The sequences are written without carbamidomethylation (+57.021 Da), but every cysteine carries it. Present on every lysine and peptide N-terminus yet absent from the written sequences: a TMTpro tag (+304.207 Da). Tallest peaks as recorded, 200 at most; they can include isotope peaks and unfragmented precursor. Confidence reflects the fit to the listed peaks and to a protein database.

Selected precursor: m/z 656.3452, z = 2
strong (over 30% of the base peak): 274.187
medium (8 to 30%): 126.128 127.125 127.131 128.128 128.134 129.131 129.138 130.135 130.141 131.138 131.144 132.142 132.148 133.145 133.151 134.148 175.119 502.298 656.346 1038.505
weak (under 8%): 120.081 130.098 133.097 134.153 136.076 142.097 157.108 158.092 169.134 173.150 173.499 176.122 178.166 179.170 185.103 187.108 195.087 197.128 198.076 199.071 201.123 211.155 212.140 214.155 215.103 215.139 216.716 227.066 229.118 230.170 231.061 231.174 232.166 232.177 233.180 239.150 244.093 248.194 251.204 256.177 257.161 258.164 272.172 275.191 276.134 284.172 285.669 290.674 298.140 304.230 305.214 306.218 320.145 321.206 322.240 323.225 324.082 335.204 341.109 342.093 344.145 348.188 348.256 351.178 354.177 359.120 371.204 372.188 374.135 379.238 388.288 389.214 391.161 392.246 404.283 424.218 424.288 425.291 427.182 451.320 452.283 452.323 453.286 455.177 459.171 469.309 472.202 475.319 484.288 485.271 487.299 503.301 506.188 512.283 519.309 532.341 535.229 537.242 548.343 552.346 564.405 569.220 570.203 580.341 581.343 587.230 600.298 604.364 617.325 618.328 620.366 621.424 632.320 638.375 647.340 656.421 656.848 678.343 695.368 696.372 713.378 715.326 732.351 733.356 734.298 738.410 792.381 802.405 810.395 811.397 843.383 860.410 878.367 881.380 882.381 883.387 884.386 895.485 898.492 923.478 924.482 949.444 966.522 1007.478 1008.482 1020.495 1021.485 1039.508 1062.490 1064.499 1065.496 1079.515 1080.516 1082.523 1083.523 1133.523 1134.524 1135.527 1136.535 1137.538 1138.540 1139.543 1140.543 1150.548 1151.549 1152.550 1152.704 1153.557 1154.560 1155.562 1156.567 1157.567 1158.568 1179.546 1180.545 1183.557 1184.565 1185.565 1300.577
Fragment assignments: 120.081: imm. F, 126.128: tag reporter, 127.125: tag reporter, 127.131: tag reporter, 128.128: tag reporter, 128.134: tag reporter, 129.131: tag reporter, 129.138: tag reporter, 130.135: tag reporter, 130.141: tag reporter, 131.138: tag reporter, 131.144: tag reporter, 132.142: tag reporter, 132.148: tag reporter, 133.145: tag reporter, 133.151: tag reporter, 134.148: tag reporter, 134.153: tag reporter, 157.108: y1-H2O, 158.092: y1-NH3, 175.119: y1, 176.122: y1 isotope, 187.108: internal-DV-CO, 201.123: internal-DL-CO, 215.103: internal-DV, 229.118: internal-DL, 231.061: internal-DD, 244.093: internal-QD, 256.177: y2-H2O, 257.161: y2-NH3, 258.164: y2-NH3 isotope, 274.187: y2, 275.191: y2 isotope, 305.214: intact tag, 306.218: intact tag isotope, 344.145: internal-DDL, 359.120: internal-QDD, 371.204: y3-H2O, 372.188: y3-NH3, 389.214: y3, 424.288: a1, 425.291: a1 isotope, 452.283: b1, 453.286: b1 isotope, 459.171: internal-DDLD, 472.202: internal-QDDL, 484.288: y4-H2O, 485.271: y4-NH3, 502.298: y4, 503.301: y4 isotope, 552.346: a2, 580.341: b2, 581.343: b2 isotope, 600.298: y5-NH3, 617.325: y5, 618.328: y5 isotope, 647.340: precursor-H2O^2, 656.346: precursor^2, 656.848: precursor^2 isotope, 678.343: b3-NH3, 695.368: b3, 696.372: b3 isotope, 715.326: y6-NH3, 732.351: y6, 733.356: y6 isotope, 792.381: b4-H2O, 810.395: b4, 811.397: b4 isotope, 843.383: y7-NH3, 860.410: y7, 895.485: a5, 923.478: b5, 924.482: b5 isotope, 1020.495: b6-H2O, 1021.485: b6-NH3, 1038.505: b6, 1039.508: b6 isotope
Top candidate: FQDDLDVR
Match probability: 0.99
Modified residues: only the fixed ones; Calculated monoisotopic mass: 1310.6791 Da; Matched intensity: 83%; Bond coverage: 7 of 7; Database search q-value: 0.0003; Source protein: Ras GTPase-activating protein 3 (Rasa3, Q9QYJ2); Observed mass: 1310.676 Da

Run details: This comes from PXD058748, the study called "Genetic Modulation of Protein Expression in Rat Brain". The sample under study is from Rattus norvegicus. Experimental condition: material: whole brain. The enzyme used for digestion was trypsin. Instrument: Orbitrap Fusion (fragmentation by HCD).